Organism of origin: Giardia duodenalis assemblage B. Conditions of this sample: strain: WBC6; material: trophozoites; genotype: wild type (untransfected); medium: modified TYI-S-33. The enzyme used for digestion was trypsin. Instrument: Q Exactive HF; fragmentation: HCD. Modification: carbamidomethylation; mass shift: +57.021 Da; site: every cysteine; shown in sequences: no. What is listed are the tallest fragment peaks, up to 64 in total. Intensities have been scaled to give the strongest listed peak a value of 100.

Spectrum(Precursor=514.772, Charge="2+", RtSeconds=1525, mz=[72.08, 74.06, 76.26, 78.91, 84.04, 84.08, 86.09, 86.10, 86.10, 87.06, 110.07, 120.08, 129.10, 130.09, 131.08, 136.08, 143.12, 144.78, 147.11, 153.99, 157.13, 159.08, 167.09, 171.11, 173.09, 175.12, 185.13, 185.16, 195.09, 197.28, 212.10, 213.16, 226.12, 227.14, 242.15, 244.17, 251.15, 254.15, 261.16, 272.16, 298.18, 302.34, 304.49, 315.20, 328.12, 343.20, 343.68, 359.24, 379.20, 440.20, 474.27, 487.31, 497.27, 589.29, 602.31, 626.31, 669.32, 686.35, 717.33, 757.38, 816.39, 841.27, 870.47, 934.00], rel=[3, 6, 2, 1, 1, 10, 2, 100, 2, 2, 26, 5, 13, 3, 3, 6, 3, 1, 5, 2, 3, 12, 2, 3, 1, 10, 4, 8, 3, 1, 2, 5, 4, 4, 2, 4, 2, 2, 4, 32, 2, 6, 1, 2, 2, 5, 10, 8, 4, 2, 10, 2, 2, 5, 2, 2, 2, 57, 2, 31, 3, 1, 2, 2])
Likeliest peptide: TGIAPDDLAR
Estimated confidence: secure
Formula: C43H73N13O16
Monoisotopic mass: 1027.5298 Da
Bonds covered: 7 of 9
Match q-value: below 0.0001
Precursor neutral mass: 1027.529 Da
What each peak is:
m/z 86.10: imm. L/I
m/z 686.35: y6+
m/z 272.16: b3+
m/z 757.38: y7+
m/z 159.08: b2+
m/z 175.12: y1+
m/z 474.27: y4+
m/z 343.68: y6++
m/z 359.24: y3+
m/z 74.06: a1+
m/z 589.29: y5+
m/z 343.20: b4+
m/z 244.17: a3+
m/z 379.20: y7++
m/z 185.13: int IA
m/z 143.12: int GI-CO
m/z 131.08: a2+
m/z 157.13: int IA-CO
m/z 171.11: int GI
m/z 315.20: a4+
m/z 254.15: b3-H2O+
m/z 328.12: int PDD
m/z 669.32: y6-NH3+
m/z 242.15: int GIA
m/z 870.47: y8+